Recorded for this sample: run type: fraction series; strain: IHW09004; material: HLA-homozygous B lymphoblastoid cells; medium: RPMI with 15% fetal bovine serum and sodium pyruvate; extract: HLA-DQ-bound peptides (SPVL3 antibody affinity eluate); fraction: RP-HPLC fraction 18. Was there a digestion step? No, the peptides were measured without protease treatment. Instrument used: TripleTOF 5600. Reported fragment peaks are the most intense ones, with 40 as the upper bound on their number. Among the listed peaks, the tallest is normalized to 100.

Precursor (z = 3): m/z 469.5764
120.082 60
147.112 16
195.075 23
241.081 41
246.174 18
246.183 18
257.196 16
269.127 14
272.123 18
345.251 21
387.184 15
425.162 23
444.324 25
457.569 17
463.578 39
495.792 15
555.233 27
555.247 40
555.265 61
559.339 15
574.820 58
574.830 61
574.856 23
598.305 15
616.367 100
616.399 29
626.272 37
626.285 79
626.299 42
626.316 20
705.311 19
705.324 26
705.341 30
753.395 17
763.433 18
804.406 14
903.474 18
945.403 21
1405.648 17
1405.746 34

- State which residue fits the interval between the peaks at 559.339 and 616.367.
  A gap of 57.028 fits glycine (G), residue mass 57.021.

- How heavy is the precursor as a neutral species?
  Applying (m/z − 1.00728) × 3 yields 1405.707 Da.

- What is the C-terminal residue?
  K (lysine).

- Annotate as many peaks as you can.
  616.367 (y6), 626.285 (b6-H2O), 120.082 (imm F), 574.820 (y11^2), 241.081 (b2-H2O), 555.247 (b5-H2O), 463.578 (p-H2O^3), 444.324 (y4), 945.403 (b9-H2O), 345.251 (y3), 763.433 (y7), 272.123 (int. GDV), 246.183 (y2), 147.112 (y1), 495.792 (y9^2), 387.184 (b7-H2O^2), 559.339 (y5)

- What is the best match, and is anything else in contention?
  EEGTRAFGDVVVK
P(correct): 0.99
Other possibilities: -

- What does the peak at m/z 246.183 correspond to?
  Assignment for m/z 246.183: y2, i.e. the last 2 residues (VK), charge 1+.

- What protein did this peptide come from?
  Receptor-type tyrosine-protein phosphatase C (PTPRC, P08575), residues 770 to 782.

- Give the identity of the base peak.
  Identity of m/z 616.367: y6 - the last 6 residues (GDVVVK), charge 1+.

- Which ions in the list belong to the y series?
  y1, y2, y3, y4, y5, y6, y7, y9 and y11.